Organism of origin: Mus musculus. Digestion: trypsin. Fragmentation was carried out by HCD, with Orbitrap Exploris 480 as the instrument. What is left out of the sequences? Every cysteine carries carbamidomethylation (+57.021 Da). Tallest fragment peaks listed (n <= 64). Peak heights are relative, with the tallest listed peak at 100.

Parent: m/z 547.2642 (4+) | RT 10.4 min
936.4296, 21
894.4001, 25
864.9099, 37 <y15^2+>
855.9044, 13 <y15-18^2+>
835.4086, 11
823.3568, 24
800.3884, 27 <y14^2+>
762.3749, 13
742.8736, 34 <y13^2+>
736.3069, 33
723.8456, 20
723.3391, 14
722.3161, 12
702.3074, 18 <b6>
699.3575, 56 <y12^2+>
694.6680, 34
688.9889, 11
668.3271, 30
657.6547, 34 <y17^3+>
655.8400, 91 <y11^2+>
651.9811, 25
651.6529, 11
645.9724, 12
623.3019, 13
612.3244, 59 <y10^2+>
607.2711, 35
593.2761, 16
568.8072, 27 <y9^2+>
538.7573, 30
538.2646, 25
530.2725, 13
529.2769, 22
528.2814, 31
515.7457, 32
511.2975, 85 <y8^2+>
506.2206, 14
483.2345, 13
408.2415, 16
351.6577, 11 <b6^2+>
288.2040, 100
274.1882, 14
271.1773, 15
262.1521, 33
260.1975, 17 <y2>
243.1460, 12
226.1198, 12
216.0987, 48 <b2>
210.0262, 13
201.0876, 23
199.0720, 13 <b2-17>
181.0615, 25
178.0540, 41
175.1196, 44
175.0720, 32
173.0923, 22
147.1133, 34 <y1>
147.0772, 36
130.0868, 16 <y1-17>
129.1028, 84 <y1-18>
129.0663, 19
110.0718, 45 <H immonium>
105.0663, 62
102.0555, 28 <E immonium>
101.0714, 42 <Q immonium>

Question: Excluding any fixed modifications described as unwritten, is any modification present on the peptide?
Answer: Nope.

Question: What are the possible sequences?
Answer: SQNKEDSSSSDERPIEHLK - 99%

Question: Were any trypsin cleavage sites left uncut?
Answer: Uncut after K4; total 1.